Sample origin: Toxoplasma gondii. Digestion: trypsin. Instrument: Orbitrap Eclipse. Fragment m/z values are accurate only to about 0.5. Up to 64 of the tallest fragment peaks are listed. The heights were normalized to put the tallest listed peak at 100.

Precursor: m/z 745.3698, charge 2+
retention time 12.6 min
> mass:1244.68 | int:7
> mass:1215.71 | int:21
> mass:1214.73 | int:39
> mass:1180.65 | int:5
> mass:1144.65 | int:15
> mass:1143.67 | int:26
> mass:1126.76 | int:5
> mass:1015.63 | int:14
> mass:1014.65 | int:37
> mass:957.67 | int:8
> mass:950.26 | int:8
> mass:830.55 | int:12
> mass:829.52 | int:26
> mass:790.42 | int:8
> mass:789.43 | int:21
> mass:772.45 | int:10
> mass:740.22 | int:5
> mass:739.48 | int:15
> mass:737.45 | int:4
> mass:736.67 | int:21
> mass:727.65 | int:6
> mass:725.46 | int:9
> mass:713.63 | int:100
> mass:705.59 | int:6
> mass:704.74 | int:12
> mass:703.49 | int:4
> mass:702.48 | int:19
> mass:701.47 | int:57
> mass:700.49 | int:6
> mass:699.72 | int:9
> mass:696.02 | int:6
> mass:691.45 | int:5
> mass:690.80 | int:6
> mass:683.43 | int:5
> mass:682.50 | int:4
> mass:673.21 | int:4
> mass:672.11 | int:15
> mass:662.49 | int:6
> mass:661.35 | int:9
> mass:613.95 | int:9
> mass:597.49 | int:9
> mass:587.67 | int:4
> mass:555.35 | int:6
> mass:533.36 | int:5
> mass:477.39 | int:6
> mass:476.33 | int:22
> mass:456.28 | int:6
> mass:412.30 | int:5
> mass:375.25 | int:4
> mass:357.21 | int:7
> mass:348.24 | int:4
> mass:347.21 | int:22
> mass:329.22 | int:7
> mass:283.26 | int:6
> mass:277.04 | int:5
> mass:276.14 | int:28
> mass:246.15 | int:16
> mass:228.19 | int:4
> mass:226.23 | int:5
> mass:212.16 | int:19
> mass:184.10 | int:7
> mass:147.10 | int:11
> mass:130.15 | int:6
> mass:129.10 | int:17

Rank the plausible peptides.
M(+15.99)KAEGQGAPQTEVK (99%)

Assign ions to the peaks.
129.10 y1-H2O
147.10 y1
228.19 y2-H2O
246.15 y2
276.14 b2
329.22 b3-H2O
347.21 b3
357.21 y3-H2O
375.25 y3
476.33 b4 or y4
533.36 b5
661.35 b6
672.11 y13++
683.43 y6-H2O
701.47 y6
702.48 y6 isotope
736.67 precursor-H2O++
772.45 y7
789.43 b8
790.42 b8 isotope
829.52 y8
830.55 y8 isotope
957.67 y9
1014.65 y10
1015.63 y10 isotope
1143.67 y11
1144.65 y11 isotope
1214.73 y12
1215.71 y12 isotope
1244.68 b12

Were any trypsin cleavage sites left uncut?
Uncut after K2; total 1.

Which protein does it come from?
NLI interacting factor family phosphatase (TGME49_202550, S8F348), residues 1404 to 1417.

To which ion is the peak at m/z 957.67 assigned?
Ion: y9. m/z: 957.67. Corresponds to the last 9 residues (QGAPQTEVK), charge 1+.